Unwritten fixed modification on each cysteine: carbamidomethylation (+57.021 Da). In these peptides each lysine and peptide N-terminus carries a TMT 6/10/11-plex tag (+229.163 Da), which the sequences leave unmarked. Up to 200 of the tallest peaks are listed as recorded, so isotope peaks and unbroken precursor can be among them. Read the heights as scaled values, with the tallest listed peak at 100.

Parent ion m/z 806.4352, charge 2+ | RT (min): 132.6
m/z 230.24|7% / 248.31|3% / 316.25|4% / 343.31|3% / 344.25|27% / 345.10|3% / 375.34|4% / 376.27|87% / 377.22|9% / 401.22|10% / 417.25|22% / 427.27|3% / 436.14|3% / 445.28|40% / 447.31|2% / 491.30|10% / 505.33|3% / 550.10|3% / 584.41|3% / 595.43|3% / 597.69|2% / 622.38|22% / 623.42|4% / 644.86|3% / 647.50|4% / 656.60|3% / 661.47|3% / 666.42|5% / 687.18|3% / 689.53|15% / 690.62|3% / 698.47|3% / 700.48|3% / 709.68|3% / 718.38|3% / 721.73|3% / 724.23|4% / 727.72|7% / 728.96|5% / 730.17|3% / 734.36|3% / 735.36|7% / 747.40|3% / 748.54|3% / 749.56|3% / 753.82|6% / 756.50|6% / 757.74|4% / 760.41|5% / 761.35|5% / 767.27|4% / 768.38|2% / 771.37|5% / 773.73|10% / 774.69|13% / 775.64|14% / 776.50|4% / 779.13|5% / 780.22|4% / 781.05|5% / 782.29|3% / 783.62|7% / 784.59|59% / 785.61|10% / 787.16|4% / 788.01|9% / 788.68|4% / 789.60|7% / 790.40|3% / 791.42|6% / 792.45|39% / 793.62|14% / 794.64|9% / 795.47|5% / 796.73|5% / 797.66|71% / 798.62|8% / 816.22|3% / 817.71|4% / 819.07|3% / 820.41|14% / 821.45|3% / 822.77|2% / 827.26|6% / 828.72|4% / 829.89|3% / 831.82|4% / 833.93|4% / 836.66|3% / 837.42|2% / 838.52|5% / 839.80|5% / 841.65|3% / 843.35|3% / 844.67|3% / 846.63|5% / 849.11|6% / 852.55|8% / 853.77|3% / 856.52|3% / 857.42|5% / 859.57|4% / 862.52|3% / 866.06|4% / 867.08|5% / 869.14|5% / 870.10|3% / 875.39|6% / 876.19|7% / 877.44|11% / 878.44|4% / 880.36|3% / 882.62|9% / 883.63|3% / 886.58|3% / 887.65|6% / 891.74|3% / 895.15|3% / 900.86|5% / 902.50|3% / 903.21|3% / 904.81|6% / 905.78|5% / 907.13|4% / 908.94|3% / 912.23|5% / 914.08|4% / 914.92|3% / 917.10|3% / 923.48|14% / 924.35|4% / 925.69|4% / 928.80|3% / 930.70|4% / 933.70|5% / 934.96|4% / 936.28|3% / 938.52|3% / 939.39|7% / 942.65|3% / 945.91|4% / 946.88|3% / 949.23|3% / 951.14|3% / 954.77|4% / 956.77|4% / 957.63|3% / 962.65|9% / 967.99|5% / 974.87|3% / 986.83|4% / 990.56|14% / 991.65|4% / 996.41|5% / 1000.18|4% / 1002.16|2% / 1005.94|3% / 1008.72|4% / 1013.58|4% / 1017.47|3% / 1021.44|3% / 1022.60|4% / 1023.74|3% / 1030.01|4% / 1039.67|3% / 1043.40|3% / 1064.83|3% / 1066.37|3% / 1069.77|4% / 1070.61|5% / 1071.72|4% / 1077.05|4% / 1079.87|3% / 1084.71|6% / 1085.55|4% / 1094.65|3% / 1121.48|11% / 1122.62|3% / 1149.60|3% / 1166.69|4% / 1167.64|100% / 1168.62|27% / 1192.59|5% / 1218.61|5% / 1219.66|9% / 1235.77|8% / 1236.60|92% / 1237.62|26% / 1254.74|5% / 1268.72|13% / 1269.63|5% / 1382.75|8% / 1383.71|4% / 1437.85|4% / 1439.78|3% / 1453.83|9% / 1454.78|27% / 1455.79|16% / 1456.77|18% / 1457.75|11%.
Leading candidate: NTPFMGIMDK, confident, 99%
Error: -0.5 ppm; Intensity explained: 48%; Bonds covered: 9 of 9; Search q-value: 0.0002; Protein's organism: Homo sapiens; Stretches of unproven order: none
Matched peaks: 376.27 y1 | 491.30 y2 | 622.38 y3 | 735.36 y4 | 792.45 y5 | 923.48 y6 | 1070.61 y7 | 1167.64 y8 | 1268.72 y9 | 344.25 b1 | 445.28 b2 | 689.53 b4 | 820.41 b5 | 877.44 b6 | 990.56 b7 | 1121.48 b8 | 1236.60 b9 | 1149.60 y8-H2O | 427.27 b2-H2O | 1218.61 b9-H2O | 1219.66 b9-NH3 | 316.25 a1 | 417.25 a2 | 797.66 precursor-H2O(2+) | 377.22 y1 M+1 | 623.42 y3 M+1 | 690.62 b4 M+1 | 793.62 y5 M+1 | 821.45 b5 M+1 | 878.44 b6 M+1 | 924.35 y6 M+1 | 991.65 b7 M+1 | 1071.72 y7 M+1 | 1122.62 b8 M+1 | 1168.62 y8 M+1 | 1237.62 b9 M+1 | 1269.63 y9 M+1

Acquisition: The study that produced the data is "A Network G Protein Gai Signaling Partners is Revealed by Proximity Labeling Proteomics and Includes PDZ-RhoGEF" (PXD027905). The sample is from Homo sapiens. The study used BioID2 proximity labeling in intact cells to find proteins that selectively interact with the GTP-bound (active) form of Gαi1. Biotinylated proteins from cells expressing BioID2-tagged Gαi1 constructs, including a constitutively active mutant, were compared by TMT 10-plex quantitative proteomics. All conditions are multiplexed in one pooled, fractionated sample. Enzyme used for proteolysis: trypsin. Instrument: Orbitrap Fusion; fragmentation: CID. Low-resolution MS/MS; allow 0.5 m/z on fragment masses.